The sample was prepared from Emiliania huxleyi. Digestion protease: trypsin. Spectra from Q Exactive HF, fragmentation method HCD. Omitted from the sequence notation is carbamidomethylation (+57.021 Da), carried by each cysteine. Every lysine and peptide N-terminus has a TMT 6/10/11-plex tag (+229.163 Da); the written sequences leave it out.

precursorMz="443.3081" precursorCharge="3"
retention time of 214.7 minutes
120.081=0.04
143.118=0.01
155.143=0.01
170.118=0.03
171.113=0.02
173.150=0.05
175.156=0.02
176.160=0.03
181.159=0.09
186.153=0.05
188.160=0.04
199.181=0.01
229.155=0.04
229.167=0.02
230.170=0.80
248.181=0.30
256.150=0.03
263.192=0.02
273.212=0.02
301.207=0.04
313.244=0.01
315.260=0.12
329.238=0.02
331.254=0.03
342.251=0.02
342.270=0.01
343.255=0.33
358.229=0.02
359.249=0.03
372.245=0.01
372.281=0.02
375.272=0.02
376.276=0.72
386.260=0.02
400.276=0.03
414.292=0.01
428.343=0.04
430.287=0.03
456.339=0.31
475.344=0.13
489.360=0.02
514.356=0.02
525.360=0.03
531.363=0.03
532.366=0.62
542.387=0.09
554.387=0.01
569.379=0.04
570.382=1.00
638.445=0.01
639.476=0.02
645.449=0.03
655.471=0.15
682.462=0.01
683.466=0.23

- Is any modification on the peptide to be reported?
  None.

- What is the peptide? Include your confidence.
  LLNLLGVK
Match confidence: 99%
Alternatives: n/a

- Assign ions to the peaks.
  143.118 (LG-CO internal) | 171.113 (LG internal) | 230.170 (intact tag) | 315.260 (a(1)) | 343.255 (b(1)) | 359.249 (y(1)-NH3) | 376.276 (y(1)) | 428.343 (a(2)) | 456.339 (b(2)) | 475.344 (y(2)) | 514.356 (y(3)-H2O) | 532.366 (y(3)) | 542.387 (a(3)) | 570.382 (b(3)) | 645.449 (y(4)) | 655.471 (a(4)) | 683.466 (b(4))

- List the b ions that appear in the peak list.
  b1, b2, b3 and b4.

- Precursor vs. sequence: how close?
  By calculation the m/z is 443.3074, which means an error of +1.5 ppm.

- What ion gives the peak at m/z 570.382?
  m/z 570.382 corresponds to b(3), i.e. the first 3 residues (LLN), charge 1+.